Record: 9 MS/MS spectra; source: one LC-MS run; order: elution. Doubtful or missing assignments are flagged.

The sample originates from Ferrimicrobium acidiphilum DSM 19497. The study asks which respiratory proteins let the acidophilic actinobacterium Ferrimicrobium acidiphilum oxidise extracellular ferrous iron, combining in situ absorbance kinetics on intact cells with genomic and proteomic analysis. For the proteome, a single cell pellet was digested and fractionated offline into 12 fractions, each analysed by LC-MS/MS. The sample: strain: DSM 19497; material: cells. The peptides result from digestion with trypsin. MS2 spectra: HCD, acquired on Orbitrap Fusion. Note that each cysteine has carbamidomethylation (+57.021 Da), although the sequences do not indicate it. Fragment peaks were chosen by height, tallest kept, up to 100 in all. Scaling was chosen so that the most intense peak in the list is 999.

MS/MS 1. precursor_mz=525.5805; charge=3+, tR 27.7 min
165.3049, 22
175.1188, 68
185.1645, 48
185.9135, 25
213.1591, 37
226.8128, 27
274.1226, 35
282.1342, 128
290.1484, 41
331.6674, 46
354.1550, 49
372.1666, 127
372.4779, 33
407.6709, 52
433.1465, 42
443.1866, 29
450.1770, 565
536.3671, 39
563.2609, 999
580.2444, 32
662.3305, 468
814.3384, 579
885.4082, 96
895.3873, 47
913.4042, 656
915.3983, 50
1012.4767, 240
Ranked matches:
  SFHPETDVVICDR | 99%
Calculated monoisotopic mass: 1573.7195 Da
Mass error: +0.1 ppm
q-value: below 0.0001
Fragment ions: 563.26 y4; 913.40 b8; 814.34 b7; 450.18 y3; 662.33 y5; 1012.48 b9; 282.13 y4^2+; 372.17 b3; 885.41 a8; 175.12 y1; 407.67 b7^2+; 354.16 b3-H2O; 185.16 int. VI-CO; 895.39 b8-H2O; 331.67 y5^2+; 433.15 y3-NH3; 290.15 y2; 213.16 int. VI; 274.12 int. IC

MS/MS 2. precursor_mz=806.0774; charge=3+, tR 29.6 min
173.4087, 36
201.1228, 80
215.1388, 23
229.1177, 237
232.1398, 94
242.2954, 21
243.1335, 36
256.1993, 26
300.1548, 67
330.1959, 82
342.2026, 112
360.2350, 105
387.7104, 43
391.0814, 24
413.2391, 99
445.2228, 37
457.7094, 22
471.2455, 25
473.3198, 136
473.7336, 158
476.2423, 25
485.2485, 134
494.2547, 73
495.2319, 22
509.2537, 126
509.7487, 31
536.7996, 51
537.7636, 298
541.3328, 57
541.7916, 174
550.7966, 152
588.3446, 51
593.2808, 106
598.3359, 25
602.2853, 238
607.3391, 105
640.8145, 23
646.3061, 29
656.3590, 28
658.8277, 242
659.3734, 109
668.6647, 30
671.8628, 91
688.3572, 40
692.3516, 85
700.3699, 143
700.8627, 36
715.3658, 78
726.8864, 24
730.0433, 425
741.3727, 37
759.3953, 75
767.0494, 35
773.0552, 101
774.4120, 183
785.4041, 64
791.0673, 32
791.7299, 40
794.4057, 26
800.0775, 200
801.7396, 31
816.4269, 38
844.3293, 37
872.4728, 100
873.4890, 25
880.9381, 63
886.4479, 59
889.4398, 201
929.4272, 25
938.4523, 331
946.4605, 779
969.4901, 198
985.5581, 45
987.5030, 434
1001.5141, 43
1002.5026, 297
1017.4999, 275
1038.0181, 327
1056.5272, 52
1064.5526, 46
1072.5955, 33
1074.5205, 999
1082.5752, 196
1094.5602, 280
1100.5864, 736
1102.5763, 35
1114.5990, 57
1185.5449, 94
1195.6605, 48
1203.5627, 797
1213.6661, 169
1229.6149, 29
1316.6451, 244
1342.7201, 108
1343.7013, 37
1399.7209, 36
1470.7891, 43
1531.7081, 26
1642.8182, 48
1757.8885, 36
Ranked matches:
  VEIAKDETTIIEGAGDDADIKGR | 99%
Calculated monoisotopic mass: 2415.2129 Da
Mass error: -1.1 ppm
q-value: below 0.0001
Fragment ions: 1074.52 y11; 1203.56 y12; 946.46 y9; 1100.59 b10; 987.50 b9; 730.04 y21^3+; 938.45 y18^2+; 1038.02 y20^2+; 537.76 y11^2+; 1002.50 y19^2+; 1094.56 y21^2+; 1017.50 y10; 1316.65 y13; 658.83 y13^2+; 602.29 y12^2+; 229.12 b2; 889.44 y8; 800.08 precursor-H2O^3+; 969.49 b9-H2O; 1082.58 b10-H2O; 774.41 y7; 541.79 b10-H2O^2+; 1213.67 b11; 473.73 y9^2+; 550.80 b10^2+; 700.37 b13^2+; 473.32 y4; 485.25 b9-H2O^2+; 509.25 y10^2+; 342.20 b3; 1342.72 b12; 593.28 y12-H2O^2+; 360.24 y3; 607.34 b11^2+; 773.06 y22^3+; 413.24 b4; 232.14 y2; 1185.54 y12-H2O; 671.86 b12^2+; 692.35 y20^3+; 330.20 y6^2+; 201.12 a2; 715.37 y14^2+; 494.25 b9^2+; 300.15 int. IEG; 785.40 b7; 880.94 y17^2+; 886.45 b8; 541.33 b5; 588.34 y5; 1642.82 b16; 1195.66 b11-H2O; 387.71 y7^2+; 445.22 y8^2+; 243.13 int. EI; 1072.60 a10; 656.36 b6; 929.43 y9-NH3; 598.34 b11-H2O^2+; 726.89 b14-H2O^2+; 215.14 int. TI

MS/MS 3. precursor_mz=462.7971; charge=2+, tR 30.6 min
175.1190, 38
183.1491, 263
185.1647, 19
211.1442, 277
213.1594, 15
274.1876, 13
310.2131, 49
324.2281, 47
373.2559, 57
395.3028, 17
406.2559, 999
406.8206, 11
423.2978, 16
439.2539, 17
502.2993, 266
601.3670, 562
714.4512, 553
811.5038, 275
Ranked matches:
  LPLVEVVR | 99%
Calculated monoisotopic mass: 923.5804 Da
Mass error: -0.8 ppm
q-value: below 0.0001
Fragment ions: 406.26 y7^2+; 601.37 y5; 714.45 y6; 211.14 b2; 811.50 y7; 502.30 y4; 183.15 a2; 373.26 y3; 310.21 int. PLV; 324.23 b3; 175.12 y1; 185.16 int. LV-CO; 395.30 a4; 439.25 int. PLVE; 423.30 b4; 213.16 int. LV; 274.19 y2

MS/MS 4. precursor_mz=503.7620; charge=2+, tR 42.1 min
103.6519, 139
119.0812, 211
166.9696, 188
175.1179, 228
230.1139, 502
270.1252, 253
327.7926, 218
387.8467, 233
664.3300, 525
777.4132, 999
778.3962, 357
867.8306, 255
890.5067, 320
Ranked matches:
  TQLGSTASNK | 60%
Fragment ions: 777.41 y8; 664.33 y7; 230.11 b2

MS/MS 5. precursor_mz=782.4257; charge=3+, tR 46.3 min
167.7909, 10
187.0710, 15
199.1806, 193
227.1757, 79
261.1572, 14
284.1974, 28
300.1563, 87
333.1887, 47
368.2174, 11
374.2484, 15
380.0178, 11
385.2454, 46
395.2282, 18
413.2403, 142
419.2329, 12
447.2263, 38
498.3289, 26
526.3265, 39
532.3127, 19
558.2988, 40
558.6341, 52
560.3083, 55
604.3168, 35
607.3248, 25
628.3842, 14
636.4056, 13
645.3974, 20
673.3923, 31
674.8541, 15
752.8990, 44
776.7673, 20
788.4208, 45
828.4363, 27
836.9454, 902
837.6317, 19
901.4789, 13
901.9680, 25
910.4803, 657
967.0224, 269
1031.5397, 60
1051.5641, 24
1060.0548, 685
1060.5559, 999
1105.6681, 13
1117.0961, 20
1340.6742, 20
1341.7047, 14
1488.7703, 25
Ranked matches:
  LIGEIFPAGVFNVVLGDRDTGR | 90%
Calculated monoisotopic mass: 2344.2539 Da
Mass error: +0.6 ppm
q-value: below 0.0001
Fragment ions: 1060.56 y20^2+ M+1; 836.95 y16^2+; 1060.05 y20^2+; 910.48 y17^2+; 967.02 y18^2+; 199.18 a2; 413.24 b4; 300.16 int. IGE; 227.18 b2; 1031.54 y19^2+; 333.19 y3; 385.25 a4; 788.42 y15^2+; 752.90 y14^2+; 526.33 b5; 447.23 int. GEIF; 604.32 y5; 673.39 b6; 284.20 b3; 828.44 y16-NH3^2+; 498.33 a5; 901.97 y17-NH3^2+; 645.40 a6; 395.23 b4-H2O; 674.85 y12^2+; 187.07 int. GE; 901.48 y17-H2O^2+

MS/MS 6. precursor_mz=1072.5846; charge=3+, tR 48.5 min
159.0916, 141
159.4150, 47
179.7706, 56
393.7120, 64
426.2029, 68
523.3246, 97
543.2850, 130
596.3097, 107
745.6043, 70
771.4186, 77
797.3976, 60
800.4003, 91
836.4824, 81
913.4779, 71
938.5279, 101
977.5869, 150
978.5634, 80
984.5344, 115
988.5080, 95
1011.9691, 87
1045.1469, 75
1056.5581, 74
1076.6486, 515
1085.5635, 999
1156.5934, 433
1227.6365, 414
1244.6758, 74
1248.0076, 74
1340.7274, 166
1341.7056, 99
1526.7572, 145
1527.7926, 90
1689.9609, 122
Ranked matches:
  AAPIGIGGVQIVPTNTSIWLAAPTGLEGQLDR | 90%
Calculated monoisotopic mass: 3214.7350 Da
Mass error: -0.9 ppm
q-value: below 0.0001
Fragment ions: 1085.56 y10; 1076.65 b12; 1156.59 y11; 1227.64 y12; 1340.73 y13; 977.59 b11; 159.09 imm(W); 543.29 y10^2+; 1689.96 b18; 523.32 b6; 988.51 y9

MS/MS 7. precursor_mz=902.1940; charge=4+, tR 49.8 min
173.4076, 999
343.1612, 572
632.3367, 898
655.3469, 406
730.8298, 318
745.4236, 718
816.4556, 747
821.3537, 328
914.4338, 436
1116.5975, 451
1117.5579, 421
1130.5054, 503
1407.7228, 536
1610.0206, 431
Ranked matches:
  NEVLAQCVSEVETQVLADNVYQNWALSAAEVR | 90%
Calculated monoisotopic mass: 3604.7468 Da
Mass error: +0.0 ppm
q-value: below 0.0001
Fragment ions: 632.34 y6; 816.46 y8; 745.42 y7; 343.16 b3; 1407.72 y12; 1130.51 b10; 1116.60 y10; 914.43 b8; 655.35 b6

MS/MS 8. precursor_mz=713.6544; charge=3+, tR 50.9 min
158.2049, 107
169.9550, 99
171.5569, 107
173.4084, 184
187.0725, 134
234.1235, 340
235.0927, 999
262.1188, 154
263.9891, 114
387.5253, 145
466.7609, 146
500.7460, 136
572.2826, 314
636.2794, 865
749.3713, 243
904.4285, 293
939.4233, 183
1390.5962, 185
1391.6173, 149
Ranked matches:
  NFPDPWEVFEEIGADAM[+15.9949]R | 60%
Fragment ions: 636.28 y6; 234.12 a2; 572.28 y6-CH4SO; 1390.60 b11; 939.42 y16^2+; 262.12 b2; 187.07 int. AD

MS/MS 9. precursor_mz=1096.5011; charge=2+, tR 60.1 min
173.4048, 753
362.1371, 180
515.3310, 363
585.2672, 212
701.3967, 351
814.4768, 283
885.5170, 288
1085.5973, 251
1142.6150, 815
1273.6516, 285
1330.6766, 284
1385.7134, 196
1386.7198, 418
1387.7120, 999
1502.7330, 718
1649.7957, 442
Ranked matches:
  YSEYFDGGMGAEAIADLINR | 99%
Calculated monoisotopic mass: 2190.9892 Da
Mass error: -0.7 ppm
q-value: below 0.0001
Fragment ions: 1387.71 y14; 1142.62 y11; 1502.73 y15; 1649.80 y16; 515.33 y4; 701.40 y6; 885.52 y8; 1273.65 y12; 1330.68 y13; 814.48 y7; 1085.60 y10; 362.14 b3-H2O